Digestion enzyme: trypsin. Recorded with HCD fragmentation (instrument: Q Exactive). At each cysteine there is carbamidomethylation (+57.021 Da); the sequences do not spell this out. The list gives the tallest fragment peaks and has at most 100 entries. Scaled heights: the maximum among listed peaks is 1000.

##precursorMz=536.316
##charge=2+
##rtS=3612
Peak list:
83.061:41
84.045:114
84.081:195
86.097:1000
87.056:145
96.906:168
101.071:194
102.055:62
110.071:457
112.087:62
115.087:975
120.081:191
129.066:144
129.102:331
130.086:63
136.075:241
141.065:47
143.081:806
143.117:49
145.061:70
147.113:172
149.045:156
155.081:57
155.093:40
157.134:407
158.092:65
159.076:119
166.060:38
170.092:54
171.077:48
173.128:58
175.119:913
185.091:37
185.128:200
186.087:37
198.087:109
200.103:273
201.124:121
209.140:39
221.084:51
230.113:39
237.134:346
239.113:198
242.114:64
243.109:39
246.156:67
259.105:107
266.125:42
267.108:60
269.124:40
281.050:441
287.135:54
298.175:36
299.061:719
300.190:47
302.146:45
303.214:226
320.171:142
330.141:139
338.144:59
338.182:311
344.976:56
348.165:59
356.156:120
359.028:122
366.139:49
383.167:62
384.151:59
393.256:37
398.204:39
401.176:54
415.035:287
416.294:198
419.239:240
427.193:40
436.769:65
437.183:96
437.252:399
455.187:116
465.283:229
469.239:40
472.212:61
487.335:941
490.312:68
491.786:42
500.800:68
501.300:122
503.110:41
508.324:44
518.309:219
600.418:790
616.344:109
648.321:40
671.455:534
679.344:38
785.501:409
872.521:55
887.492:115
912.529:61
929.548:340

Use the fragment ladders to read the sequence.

For precursor m/z 536.316 and charge 2+: neutral mass 1070.617 Da.

Take water plus a proton (19.018) as the start and read the y series from the C-terminus:
y1 175.119: +156.101 = R
y2 303.214: +128.095 = K
y3 416.294: +113.080 = L/I
y4 487.335: +71.041 = A
y5 600.418: +113.083 = L/I
y6 671.455: +71.037 = A
y7 785.501: +114.046 = N
y8 872.521: +87.020 = S
y9 929.548: +57.027 = G
How far from the last y ion to MH+? 142.08 = perhaps A + A

b ions read from the N-terminal end; the starting point is a proton (1.007):
b2 143.081: +142.074 = perhaps A + A
b3 200.103: +57.022 = G
b4 287.135: +87.032 = S
b5 401.176: +114.041 = N
b6 472.212: +71.036 = A

From these steps alone: (142.074 Da)GSNALALKR. L stands for leucine or isoleucine, which have the same mass.

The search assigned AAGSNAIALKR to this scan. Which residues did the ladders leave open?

142.074 = AA (calculated 142.074)
Peptide mass: 1070.620 Da (calculated).

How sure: 0.99
Peaks accounted for: 84.081 immonium K-NH3, 86.097 immonium L/I, 87.056 immonium N, 101.071 internal AG-CO, 112.087 immonium R-NH3, 115.087 a2, 129.066 internal AG, 143.081 b2, 145.061 internal GS, 157.134 internal AI-CO, 158.092 y1-NH3, 175.119 y1, 185.128 internal AI, 186.087 internal NA, 200.103 b3, 259.105 internal GSN, 269.124 b4-H2O, 287.135 b4, 303.214 y2, 330.141 internal AGSN, 383.167 b5-H2O, 384.151 b5-NH3, 393.256 y7(2+), 401.176 b5, 416.294 y3, 436.769 y8(2+), 455.187 b6-NH3, 465.283 y9(2+), 472.212 b6, 487.335 y4, 491.786 y10-H2O(2+), 500.800 y10(2+), 600.418 y5, 671.455 y6, 785.501 y7, 872.521 y8, 912.529 y9-NH3, 929.548 y9